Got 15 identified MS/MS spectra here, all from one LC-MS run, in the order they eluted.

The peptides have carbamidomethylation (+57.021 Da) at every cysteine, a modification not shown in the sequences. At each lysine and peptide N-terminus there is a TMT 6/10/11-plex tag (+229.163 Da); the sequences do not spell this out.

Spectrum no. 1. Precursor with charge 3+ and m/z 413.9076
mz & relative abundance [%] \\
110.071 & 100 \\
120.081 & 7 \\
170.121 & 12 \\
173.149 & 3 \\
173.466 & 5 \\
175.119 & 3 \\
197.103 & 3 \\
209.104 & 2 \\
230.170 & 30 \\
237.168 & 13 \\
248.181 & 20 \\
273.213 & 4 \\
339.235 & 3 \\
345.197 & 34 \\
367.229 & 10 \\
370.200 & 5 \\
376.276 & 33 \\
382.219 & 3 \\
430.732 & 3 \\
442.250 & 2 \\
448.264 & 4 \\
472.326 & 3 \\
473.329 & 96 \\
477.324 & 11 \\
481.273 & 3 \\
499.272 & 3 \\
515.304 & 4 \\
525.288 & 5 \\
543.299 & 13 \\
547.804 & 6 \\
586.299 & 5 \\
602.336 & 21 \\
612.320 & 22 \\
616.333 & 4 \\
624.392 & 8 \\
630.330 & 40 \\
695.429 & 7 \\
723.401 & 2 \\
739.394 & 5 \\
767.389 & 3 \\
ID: DPTSHPK
Confidence in the match: firm
Mods: only the fixed ones; Precursor mass error: -1.2 ppm; Explained intensity: 76%; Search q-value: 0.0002; Residues the ladder does not order: none
Assigned peaks: H immonium at 110.071, cleaved tag at 230.170, y2 2+ at 237.168, b1 at 345.197, y1 at 376.276, b2 at 442.250, y6 2+ at 448.264, y2 at 473.329, a3 at 515.304, b3-H2O at 525.288, b3 at 543.299, a4 at 602.336, b4-H2O at 612.320, b4 at 630.330, a5 at 739.394, b5 at 767.389

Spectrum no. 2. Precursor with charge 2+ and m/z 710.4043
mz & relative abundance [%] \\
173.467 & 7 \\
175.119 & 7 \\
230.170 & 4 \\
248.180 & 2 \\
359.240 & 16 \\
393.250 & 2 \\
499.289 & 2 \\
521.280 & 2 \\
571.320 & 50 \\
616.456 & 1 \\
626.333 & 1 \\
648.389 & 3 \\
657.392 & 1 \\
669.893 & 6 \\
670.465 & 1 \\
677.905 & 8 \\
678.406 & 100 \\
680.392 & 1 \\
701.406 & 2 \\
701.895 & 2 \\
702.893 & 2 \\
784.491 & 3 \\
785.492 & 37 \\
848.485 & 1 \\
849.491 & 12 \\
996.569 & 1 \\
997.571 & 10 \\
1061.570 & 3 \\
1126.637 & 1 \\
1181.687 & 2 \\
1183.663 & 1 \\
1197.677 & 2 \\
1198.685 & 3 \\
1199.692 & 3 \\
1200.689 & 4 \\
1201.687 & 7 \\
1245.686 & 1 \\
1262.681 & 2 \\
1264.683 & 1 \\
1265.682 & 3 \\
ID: M(ox)KDPDLAR
Confidence in the match: good
Mods: oxidation on M1; Precursor mass error: -1.2 ppm; Explained intensity: 78%; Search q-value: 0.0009; Residues the ladder does not order: M1-D3, P4-D5, L6-A7
Assigned peaks: y1 at 175.119, cleaved tag at 230.170, y3 at 359.240, y5 at 571.320, b2-CH4SO at 670.465, p-CH4SO 2+ at 678.406, p-H2O 2+ at 701.406, p-NH3 2+ at 701.895, b3-CH4SO at 785.492, b3 at 849.491, b5-CH4SO at 997.571, b5 at 1061.570, b7-CH4SO at 1181.687, b7 at 1245.686

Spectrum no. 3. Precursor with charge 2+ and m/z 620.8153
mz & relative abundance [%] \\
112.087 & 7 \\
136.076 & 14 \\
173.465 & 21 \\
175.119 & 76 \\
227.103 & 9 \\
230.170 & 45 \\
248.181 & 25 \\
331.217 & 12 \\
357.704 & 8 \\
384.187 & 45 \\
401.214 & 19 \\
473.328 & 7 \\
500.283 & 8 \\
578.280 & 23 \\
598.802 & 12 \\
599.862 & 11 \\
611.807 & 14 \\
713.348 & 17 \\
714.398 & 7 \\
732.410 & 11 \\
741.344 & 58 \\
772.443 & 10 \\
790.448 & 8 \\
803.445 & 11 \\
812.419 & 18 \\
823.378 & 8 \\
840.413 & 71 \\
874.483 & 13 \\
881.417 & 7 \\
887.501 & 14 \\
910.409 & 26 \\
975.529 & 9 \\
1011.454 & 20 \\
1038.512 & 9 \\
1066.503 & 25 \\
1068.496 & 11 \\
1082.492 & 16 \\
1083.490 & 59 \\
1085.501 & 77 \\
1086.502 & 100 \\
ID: TSCYVPER
Confidence in the match: firm
Mods: only the fixed ones; Precursor mass error: +3.2 ppm; Explained intensity: 53%; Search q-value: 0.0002; Residues the ladder does not order: P6-E7
Assigned peaks: R-NH3 immonium at 112.087, Y immonium at 136.076, y1 at 175.119, internal PE at 227.103, cleaved tag at 230.170, b1 at 331.217, y3-NH3 at 384.187, y3 at 401.214, y4 at 500.283, b3 at 578.280, p-H2O 2+ at 611.807, a4 at 713.348, b4 at 741.344, a5 at 812.419, y6 at 823.378, b5 at 840.413, y7 at 910.409, a7 at 1038.512, b7 at 1066.503

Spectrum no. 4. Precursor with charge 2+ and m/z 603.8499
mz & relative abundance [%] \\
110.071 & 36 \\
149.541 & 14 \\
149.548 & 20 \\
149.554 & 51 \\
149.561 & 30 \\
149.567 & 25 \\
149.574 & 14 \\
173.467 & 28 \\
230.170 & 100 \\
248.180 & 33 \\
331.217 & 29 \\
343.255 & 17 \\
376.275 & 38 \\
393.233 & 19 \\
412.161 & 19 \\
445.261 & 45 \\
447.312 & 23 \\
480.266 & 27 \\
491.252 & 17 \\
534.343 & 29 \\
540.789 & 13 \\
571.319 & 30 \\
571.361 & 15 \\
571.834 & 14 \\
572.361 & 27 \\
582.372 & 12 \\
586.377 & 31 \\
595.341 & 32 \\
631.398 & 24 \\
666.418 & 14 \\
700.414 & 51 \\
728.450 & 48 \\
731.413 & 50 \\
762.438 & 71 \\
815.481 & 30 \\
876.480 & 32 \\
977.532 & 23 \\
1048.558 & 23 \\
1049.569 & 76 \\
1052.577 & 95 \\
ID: TNPMSAK
Confidence in the match: firm
Mods: only the fixed ones; Precursor mass error: +0.7 ppm; Explained intensity: 30%; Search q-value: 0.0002; Residues the ladder does not order: P3-M4
Assigned peaks: cleaved tag at 230.170, b1 at 331.217, y1 at 376.275, b2 at 445.261, y2 at 447.312, y3 at 534.343, p-NH3 2+ at 595.341, y5 at 762.438, y6 at 876.480

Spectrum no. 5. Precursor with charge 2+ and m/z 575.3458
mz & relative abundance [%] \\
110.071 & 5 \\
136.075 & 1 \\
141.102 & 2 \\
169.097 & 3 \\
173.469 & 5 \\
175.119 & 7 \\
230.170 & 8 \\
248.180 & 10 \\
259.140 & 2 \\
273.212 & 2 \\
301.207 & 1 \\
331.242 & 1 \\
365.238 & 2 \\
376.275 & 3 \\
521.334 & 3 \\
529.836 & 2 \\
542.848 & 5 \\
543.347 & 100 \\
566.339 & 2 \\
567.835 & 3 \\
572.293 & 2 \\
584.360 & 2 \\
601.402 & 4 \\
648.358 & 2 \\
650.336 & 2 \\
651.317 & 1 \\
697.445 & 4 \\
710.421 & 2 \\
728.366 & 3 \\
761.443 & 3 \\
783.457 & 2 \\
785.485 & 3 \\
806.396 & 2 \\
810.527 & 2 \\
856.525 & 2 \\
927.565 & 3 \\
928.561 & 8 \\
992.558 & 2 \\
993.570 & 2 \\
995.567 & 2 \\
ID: AM(ox)TVIITR
Confidence in the match: good
Mods: oxidation on M2; Precursor mass error: -1.7 ppm; Explained intensity: 65%; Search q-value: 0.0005; Residues the ladder does not order: M2-T3, I6-T7
Assigned peaks: y1 at 175.119, cleaved tag at 230.170, y2-NH3 at 259.140, a1 at 273.212, b1 at 301.207, p-CH4SO 2+ at 543.347, p-H2O 2+ at 566.339, b4-CH4SO at 584.360, y5 at 601.402, b4 at 648.358, b5-CH4SO at 697.445, b5 at 761.443, y7-CH4SO at 785.485, b6-CH4SO at 810.527

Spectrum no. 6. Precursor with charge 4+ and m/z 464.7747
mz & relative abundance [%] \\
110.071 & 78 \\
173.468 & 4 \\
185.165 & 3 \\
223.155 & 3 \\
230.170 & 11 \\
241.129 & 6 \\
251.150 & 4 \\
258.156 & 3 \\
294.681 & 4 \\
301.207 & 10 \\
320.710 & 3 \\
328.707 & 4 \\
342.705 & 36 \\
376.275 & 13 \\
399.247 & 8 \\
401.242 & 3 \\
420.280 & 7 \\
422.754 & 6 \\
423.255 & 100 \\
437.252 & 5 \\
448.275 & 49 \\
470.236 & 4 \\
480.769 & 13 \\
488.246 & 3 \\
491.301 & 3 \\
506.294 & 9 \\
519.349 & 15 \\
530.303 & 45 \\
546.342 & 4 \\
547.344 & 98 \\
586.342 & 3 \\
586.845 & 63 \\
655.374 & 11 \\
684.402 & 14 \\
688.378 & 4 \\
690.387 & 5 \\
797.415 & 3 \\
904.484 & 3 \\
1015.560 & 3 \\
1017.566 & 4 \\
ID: AFVHLVDTRPDK
Confidence in the match: firm
Mods: only the fixed ones; Precursor mass error: -1.3 ppm; Explained intensity: 91%; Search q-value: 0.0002; Residues the ladder does not order: T8-R9
Assigned peaks: H immonium at 110.071, internal HL-CO at 223.155, cleaved tag at 230.170, internal HL at 251.150, internal TR at 258.156, y3 2+ at 294.681, b1 at 301.207, b4 2+ at 342.705, y1 at 376.275, b5 2+ at 399.247, a2 at 420.280, y5 2+ at 423.255, y9 3+ at 437.252, b2 at 448.275, internal DTRP at 470.236, y6 2+ at 480.769, y2 at 491.301, b7 2+ at 506.294, a3 at 519.349, y7 2+ at 530.303, b3 at 547.344, y8 2+ at 586.845, y9 2+ at 655.374, b4 at 684.402

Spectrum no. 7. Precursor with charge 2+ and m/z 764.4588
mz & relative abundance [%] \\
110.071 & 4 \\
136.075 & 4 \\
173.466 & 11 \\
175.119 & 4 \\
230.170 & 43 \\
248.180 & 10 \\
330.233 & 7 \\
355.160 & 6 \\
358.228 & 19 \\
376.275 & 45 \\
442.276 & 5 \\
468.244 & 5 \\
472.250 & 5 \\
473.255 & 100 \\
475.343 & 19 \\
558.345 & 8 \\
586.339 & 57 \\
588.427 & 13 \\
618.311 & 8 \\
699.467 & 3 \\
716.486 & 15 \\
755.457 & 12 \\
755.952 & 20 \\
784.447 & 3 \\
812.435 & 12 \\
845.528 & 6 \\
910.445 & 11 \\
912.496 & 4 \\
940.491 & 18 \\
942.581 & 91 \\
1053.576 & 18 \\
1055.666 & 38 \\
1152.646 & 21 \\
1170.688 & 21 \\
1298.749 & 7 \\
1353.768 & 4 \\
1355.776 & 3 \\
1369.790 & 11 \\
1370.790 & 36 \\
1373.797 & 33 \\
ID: QDLPEQLVK
Confidence in the match: firm
Mods: only the fixed ones; Precursor mass error: -2.8 ppm; Explained intensity: 79%; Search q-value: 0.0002; Residues the ladder does not order: none
Assigned peaks: cleaved tag at 230.170, a1 at 330.233, internal PEQ at 355.160, b1 at 358.228, y1 at 376.275, internal LPEQ at 468.244, b2 at 473.255, y2 at 475.343, a3 at 558.345, b3 at 586.339, y3 at 588.427, y4 at 716.486, p-H2O 2+ at 755.457, p-NH3 2+ at 755.952, b5 at 812.435, y5 at 845.528, a6 at 912.496, b6 at 940.491, y6 at 942.581, b7 at 1053.576, y7 at 1055.666, b8 at 1152.646, y8 at 1170.688

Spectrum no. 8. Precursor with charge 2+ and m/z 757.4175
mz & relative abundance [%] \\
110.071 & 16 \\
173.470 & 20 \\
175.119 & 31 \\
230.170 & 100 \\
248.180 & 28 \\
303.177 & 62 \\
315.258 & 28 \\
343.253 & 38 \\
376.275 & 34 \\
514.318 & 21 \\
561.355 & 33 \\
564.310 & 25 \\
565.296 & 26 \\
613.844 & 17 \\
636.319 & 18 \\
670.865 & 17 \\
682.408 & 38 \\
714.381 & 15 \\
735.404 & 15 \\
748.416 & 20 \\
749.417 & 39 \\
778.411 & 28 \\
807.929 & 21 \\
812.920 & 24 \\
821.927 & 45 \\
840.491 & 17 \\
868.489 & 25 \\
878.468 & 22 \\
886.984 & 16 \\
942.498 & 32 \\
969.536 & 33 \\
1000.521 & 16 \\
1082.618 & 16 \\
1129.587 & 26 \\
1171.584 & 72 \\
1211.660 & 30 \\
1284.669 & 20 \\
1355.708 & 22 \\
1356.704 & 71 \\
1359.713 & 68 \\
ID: LGGGPAWTLEQR
Confidence in the match: firm
Mods: only the fixed ones; Precursor mass error: -3.1 ppm; Explained intensity: 44%; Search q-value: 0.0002; Residues the ladder does not order: P5-A6
Assigned peaks: y1 at 175.119, cleaved tag at 230.170, y2 at 303.177, a1 at 315.258, b1 at 343.253, b4 at 514.318, b6 at 682.408, p-H2O 2+ at 748.416, a7 at 840.491, b7 at 868.489, b8 at 969.536, y8 at 1000.521, b9 at 1082.618, y11 at 1171.584, b10 at 1211.660

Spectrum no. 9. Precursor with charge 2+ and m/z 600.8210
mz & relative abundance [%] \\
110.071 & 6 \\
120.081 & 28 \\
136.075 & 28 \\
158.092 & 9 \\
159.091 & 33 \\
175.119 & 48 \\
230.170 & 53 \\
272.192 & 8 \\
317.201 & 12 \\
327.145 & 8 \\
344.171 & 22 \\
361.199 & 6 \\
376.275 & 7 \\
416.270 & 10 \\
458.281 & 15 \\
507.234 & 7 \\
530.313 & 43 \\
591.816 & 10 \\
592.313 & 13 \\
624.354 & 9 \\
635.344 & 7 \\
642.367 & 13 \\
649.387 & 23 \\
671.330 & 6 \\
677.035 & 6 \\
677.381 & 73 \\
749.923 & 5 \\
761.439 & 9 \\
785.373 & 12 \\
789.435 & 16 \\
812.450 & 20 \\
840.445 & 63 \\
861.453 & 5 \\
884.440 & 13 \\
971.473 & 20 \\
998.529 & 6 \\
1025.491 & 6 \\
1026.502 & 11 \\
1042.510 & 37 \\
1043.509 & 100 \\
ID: SVNFYWR
Confidence in the match: firm
Mods: only the fixed ones; Precursor mass error: -1.3 ppm; Explained intensity: 64%; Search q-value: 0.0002; Residues the ladder does not order: none
Assigned peaks: F immonium at 120.081, Y immonium at 136.075, y1-NH3 at 158.092, W immonium at 159.091, y1 at 175.119, cleaved tag at 230.170, b1 at 317.201, y2-NH3 at 344.171, y2 at 361.199, b2 at 416.270, y3-NH3 at 507.234, b3 at 530.313, p-H2O 2+ at 591.816, p-NH3 2+ at 592.313, a4 at 649.387, y4 at 671.330, b4 at 677.381, y5 at 785.373, a5 at 812.450, b5 at 840.445, y6 at 884.440

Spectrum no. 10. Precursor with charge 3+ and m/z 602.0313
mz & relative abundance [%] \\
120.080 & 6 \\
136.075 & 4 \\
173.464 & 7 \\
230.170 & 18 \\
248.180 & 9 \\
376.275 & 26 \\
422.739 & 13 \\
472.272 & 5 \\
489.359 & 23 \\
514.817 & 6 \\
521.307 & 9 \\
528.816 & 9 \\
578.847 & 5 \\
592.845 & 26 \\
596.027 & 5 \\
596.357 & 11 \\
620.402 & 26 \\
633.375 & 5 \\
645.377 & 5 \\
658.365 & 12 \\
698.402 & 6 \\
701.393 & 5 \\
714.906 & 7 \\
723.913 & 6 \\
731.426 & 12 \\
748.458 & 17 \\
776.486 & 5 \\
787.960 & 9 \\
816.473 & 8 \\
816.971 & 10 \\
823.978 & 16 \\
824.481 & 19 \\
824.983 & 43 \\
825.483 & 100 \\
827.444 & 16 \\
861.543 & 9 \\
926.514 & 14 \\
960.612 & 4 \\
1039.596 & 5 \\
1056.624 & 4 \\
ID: ISREEVLQMLK
Confidence in the match: firm
Mods: only the fixed ones; Precursor mass error: +1.5 ppm; Explained intensity: 47%; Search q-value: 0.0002; Residues the ladder does not order: I1-E5
Assigned peaks: cleaved tag at 230.170, y1 at 376.275, b5 2+ at 422.739, b6 2+ at 472.272, y2 at 489.359, b7 2+ at 528.816, b8 2+ at 592.845, p-H2O 3+ at 596.027, p-NH3 3+ at 596.357, y3 at 620.402, b9 2+ at 658.365, b4-NH3 at 698.402, b10 2+ at 714.906, y4 at 748.458, b5-NH3 at 827.444, y5 at 861.543, b6-NH3 at 926.514, y6 at 960.612, b7-NH3 at 1039.596, b7 at 1056.624

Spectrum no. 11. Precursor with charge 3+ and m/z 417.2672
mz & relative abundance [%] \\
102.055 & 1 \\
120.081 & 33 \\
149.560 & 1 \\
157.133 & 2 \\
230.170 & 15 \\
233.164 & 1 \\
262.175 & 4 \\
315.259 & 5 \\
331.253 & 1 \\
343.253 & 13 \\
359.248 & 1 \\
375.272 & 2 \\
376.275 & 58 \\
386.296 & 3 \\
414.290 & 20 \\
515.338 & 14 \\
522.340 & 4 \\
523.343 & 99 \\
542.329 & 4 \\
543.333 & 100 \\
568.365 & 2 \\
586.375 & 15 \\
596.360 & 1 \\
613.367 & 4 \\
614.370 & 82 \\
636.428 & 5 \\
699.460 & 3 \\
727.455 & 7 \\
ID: LAEAIFK
Confidence in the match: firm
Mods: only the fixed ones; Precursor mass error: -4.0 ppm; Explained intensity: 96%; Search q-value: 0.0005; Residues the ladder does not order: none
Assigned peaks: E immonium at 102.055, F immonium at 120.081, cleaved tag at 230.170, y2 2+ at 262.175, a1 at 315.259, b1 at 343.253, y1-NH3 at 359.248, y1 at 376.275, a2 at 386.296, b2 at 414.290, a3 at 515.338, y2 at 523.343, b3 at 543.333, a4 at 586.375, b4-H2O at 596.360, b4 at 614.370, y3 at 636.428, a5 at 699.460, b5 at 727.455

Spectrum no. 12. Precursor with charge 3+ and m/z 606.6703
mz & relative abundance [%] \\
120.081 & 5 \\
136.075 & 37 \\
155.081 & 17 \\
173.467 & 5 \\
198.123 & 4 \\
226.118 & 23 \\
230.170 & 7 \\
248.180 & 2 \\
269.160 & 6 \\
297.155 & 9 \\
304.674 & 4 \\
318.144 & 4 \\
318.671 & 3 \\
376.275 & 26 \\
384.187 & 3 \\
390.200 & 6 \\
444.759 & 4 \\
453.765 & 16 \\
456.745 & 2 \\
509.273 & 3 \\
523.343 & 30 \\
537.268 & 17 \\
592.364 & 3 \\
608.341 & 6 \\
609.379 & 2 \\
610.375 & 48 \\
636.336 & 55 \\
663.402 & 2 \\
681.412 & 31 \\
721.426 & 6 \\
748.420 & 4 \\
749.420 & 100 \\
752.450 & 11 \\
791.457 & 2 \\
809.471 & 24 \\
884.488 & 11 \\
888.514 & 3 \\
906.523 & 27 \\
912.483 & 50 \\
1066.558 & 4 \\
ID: CFVLYPGAASFK
Confidence in the match: firm
Mods: only the fixed ones; Precursor mass error: -3.3 ppm; Explained intensity: 95%; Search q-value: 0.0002; Residues the ladder does not order: none
Assigned peaks: F immonium at 120.081, Y immonium at 136.075, internal PG at 155.081, internal PGA at 226.118, cleaved tag at 230.170, internal PGAA at 297.155, internal YPG at 318.144, y1 at 376.275, internal PGAAS at 384.187, b1 at 390.200, y7-H2O 2+ at 444.759, y7 2+ at 453.765, a2 at 509.273, y2 at 523.343, b2 at 537.268, y3-H2O at 592.364, a3 at 608.341, y3 at 610.375, b3 at 636.336, y4-H2O at 663.402, y4 at 681.412, a4 at 721.426, b4 at 749.420, y5 at 752.450, y6-H2O at 791.457, y6 at 809.471, a5 at 884.488, y7-H2O at 888.514, y7 at 906.523, b5 at 912.483, b7 at 1066.558

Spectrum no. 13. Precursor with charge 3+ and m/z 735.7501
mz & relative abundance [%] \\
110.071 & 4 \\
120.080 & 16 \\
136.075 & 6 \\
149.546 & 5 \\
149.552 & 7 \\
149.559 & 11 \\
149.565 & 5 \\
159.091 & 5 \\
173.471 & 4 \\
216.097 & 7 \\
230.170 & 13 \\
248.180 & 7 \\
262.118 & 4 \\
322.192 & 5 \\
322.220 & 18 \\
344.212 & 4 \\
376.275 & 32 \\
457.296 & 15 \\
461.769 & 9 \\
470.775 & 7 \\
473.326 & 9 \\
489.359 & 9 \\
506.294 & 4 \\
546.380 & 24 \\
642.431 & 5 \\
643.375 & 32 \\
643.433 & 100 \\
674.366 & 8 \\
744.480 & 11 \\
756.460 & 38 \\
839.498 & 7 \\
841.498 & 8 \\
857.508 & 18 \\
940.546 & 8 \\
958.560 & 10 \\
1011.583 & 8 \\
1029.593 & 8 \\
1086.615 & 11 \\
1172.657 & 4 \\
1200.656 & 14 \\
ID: NIWITTAGNFNTPGLK
Confidence in the match: firm
Mods: only the fixed ones; Precursor mass error: -3.4 ppm; Explained intensity: 82%; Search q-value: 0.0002; Residues the ladder does not order: F10-N11
Assigned peaks: F immonium at 120.080, W immonium at 159.091, internal NT at 216.097, cleaved tag at 230.170, internal NF at 262.118, y4 2+ at 322.220, b1 at 344.212, y1 at 376.275, b2 at 457.296, y2 at 489.359, y3 at 546.380, b3 at 643.375, y4 at 643.433, y5 at 744.480, b4 at 756.460, b5-H2O at 839.498, y6-NH3 at 841.498, b5 at 857.508, b6-H2O at 940.546, b6 at 958.560, b7-H2O at 1011.583, b7 at 1029.593, b8 at 1086.615, a9 at 1172.657, b9 at 1200.656

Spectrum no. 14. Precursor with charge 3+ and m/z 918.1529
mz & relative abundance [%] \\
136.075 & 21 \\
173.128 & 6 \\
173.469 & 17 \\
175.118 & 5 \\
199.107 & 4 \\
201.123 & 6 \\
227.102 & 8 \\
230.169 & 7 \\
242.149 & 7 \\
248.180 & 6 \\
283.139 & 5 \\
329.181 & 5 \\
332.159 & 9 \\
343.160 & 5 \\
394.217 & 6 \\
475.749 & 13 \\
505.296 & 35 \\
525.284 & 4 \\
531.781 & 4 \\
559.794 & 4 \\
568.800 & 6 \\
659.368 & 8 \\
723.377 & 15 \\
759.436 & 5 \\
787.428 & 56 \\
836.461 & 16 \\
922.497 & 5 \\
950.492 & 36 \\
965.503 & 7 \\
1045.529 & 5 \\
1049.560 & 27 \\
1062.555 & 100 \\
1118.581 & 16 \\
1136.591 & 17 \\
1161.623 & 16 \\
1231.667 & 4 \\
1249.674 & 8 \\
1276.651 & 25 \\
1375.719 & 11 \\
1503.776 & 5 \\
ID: FQPGQYVSLQVDVPELGYLQSR
Confidence in the match: firm
Mods: only the fixed ones; Precursor mass error: -2.4 ppm; Explained intensity: 88%; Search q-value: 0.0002; Residues the ladder does not order: F1-Q2, P3-G4, G17-S21
Assigned peaks: Y immonium at 136.075, internal SL-CO at 173.128, y1 at 175.118, internal PE-CO at 199.107, internal SL at 201.123, internal PE at 227.102, cleaved tag at 230.169, internal LQ at 242.149, internal QPG at 283.139, internal SLQ at 329.181, internal QVD at 343.160, b2 at 505.296, y9 2+ at 531.781, b4 at 659.368, y6 at 723.377, a5 at 759.436, b5 at 787.428, y7 at 836.461, a6 at 922.497, b6 at 950.492, y8 at 965.503, y9-NH3 at 1045.529, b7 at 1049.560, y9 at 1062.555, b8-H2O at 1118.581, b8 at 1136.591, y10 at 1161.623, b9-H2O at 1231.667, b9 at 1249.674, y11 at 1276.651, y12 at 1375.719, y13 at 1503.776

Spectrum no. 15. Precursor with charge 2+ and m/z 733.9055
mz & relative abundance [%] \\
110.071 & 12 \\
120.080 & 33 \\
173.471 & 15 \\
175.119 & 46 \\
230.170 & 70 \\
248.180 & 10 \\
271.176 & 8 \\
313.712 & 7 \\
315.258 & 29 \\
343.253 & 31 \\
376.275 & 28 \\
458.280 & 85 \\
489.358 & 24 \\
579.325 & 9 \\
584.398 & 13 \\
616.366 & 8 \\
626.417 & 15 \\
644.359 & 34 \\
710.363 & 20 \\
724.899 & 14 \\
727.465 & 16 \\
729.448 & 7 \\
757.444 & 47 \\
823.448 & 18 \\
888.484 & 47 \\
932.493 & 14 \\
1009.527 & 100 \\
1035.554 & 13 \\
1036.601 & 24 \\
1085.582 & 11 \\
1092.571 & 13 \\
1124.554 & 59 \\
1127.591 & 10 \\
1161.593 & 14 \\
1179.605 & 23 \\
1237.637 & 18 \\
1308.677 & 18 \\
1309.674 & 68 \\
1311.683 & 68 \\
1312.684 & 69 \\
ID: IDWIMFGSIR
Confidence in the match: firm
Mods: only the fixed ones; Precursor mass error: +0.7 ppm; Explained intensity: 62%; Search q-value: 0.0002; Residues the ladder does not order: none
Assigned peaks: F immonium at 120.080, y1 at 175.119, cleaved tag at 230.170, y2-NH3 at 271.176, a1 at 315.258, b1 at 343.253, b2 at 458.280, y5 at 579.325, a3 at 616.366, b3 at 644.359, y6 at 710.363, p-H2O 2+ at 724.899, a4 at 729.448, b4 at 757.444, y7 at 823.448, b5 at 888.484, y8 at 1009.527, b6 at 1035.554, b7 at 1092.571, y9 at 1124.554, b8-H2O at 1161.593, b8 at 1179.605

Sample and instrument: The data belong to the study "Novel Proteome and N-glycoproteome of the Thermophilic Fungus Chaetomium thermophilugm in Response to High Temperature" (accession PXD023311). organism=Thermochaetoides thermophila. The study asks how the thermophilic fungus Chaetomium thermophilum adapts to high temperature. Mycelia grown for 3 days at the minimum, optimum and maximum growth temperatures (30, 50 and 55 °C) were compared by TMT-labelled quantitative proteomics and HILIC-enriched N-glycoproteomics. Sample conditions: strain: CGMCC 3.17990; material: mycelium; medium: CCM medium; time: 3 days growth; temperature: 30, 50 and 55 °C mixed in one TMT set; fraction: 15. The proteins were cleaved with trypsin. Data were collected with HCD fragmentation on Q Exactive Plus.